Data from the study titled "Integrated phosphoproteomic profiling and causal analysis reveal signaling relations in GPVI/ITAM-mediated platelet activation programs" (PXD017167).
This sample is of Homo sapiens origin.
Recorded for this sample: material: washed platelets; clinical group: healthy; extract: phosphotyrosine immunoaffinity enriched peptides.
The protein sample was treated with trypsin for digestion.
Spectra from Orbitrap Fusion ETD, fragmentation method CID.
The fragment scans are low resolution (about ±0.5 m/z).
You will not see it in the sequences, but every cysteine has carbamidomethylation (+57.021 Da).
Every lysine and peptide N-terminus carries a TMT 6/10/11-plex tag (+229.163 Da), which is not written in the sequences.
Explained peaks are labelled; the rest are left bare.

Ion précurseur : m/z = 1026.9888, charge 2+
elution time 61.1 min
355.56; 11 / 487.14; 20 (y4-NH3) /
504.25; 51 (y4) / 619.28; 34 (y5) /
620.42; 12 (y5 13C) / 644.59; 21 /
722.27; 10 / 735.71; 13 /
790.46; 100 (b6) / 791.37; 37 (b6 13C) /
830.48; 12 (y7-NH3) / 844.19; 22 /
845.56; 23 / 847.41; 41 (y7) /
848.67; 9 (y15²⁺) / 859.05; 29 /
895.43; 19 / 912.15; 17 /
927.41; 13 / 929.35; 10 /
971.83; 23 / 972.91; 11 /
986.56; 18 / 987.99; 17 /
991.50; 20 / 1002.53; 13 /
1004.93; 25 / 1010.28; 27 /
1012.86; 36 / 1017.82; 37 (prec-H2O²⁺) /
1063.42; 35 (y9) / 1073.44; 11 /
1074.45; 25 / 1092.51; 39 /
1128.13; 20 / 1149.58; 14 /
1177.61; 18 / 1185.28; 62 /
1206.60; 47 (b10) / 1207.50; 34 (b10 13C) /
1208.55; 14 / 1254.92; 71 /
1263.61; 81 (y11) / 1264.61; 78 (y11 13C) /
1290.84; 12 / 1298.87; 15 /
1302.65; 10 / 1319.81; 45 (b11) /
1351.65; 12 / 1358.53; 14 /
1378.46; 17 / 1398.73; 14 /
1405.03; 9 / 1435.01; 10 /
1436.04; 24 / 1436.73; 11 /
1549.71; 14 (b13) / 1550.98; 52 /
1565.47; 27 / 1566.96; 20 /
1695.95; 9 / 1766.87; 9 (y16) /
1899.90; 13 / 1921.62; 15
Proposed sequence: GAMSVDSITDLDDNQSR
Confidence in the match: almost certain
Other candidates: n/a
Chemical formula: C79[13C]4H138N23[15N]O34S; Theoretical neutral mass: 2051.9633 Da; Error: -0.1 ppm; Share of listed intensity explained: 43%; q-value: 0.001; Measured neutral mass: 2051.963 Da